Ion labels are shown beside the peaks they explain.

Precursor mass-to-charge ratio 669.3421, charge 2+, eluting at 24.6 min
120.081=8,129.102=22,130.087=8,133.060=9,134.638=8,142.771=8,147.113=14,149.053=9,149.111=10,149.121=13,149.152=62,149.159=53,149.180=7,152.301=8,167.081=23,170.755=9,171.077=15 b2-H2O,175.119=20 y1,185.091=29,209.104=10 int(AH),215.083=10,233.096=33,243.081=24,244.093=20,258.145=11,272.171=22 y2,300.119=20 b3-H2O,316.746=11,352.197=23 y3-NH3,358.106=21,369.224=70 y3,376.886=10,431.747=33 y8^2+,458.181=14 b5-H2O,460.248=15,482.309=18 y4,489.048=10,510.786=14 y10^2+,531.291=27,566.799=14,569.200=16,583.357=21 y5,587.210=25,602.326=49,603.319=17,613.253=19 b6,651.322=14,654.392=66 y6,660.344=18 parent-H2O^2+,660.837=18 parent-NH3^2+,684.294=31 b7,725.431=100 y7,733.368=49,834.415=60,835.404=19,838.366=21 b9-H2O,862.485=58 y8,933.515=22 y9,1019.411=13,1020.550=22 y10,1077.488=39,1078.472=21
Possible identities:
* STESAHAATLPPR, probability 0.99
Calculated mass: 1336.6735 Da
Explained intensity: 44%
Cleavages seen: 10 of 12
Protein: Spectrin beta chain, non-erythrocytic 2 (SPTBN2, O15020)
Residues: 2199-2211
Protein's organism: Homo sapiens
Stretches of unproven order: S1-E3

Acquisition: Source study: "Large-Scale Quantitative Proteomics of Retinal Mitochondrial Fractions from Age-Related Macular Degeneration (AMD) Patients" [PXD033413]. The material is from Homo sapiens. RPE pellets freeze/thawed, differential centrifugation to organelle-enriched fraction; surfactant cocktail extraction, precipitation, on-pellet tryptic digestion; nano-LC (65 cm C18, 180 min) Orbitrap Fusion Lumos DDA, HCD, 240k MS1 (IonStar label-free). Experimental condition: material: retinal pigment epithelium, organelle-enriched fraction; clinical group: no AMD (Minnesota Grading System stage 1). The proteins were cleaved with trypsin. Recorded on Orbitrap Fusion Lumos.